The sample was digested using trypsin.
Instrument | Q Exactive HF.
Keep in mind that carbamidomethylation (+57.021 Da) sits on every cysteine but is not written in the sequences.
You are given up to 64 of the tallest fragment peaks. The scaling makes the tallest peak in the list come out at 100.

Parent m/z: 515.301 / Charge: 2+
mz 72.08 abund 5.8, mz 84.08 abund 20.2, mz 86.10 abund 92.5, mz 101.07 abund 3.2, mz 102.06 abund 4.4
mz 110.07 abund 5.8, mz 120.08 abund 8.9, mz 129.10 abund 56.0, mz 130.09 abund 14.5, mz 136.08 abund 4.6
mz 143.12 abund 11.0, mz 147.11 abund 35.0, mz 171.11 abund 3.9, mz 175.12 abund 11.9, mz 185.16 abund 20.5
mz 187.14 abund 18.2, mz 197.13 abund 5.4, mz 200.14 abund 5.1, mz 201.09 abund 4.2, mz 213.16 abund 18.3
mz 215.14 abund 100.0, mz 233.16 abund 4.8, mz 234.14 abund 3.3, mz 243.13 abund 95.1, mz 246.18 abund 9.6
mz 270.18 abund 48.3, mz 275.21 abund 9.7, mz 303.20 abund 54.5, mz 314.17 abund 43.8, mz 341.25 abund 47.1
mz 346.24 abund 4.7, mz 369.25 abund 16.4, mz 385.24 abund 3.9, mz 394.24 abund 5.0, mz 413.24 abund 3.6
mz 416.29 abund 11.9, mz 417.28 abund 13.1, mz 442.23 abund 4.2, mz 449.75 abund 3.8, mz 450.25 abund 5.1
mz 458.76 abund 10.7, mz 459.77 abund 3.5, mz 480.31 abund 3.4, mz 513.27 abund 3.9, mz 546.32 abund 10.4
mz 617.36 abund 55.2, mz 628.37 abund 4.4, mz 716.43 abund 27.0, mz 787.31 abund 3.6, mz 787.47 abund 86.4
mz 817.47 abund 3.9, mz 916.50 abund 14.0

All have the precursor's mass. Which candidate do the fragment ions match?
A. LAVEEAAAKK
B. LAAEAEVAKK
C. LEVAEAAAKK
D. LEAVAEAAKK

It is D, LEAVAEAAKK.

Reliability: 0.99
Assigned peaks: 215.14 is a(2), 243.13 is b(2), 86.10 is immonium L/I, 787.47 is y(8), 129.10 is y(1)-H2O, 617.36 is y(6), 314.17 is b(3), 147.11 is y(1), 716.43 is y(7), 84.08 is immonium K-NH3, 130.09 is y(1)-NH3, 916.50 is y(9), 417.28 is y(4), 143.12 is internal AV-CO, 458.76 is y(9)²⁺, 546.32 is y(5), 275.21 is y(2), 72.08 is immonium V, 200.14 is internal AK, 394.24 is y(8)²⁺, 346.24 is y(3), 102.06 is immonium E, 201.09 is internal EA, 385.24 is a(4), 171.11 is internal AV, 449.75 is y(9)-H2O²⁺, 413.24 is b(4)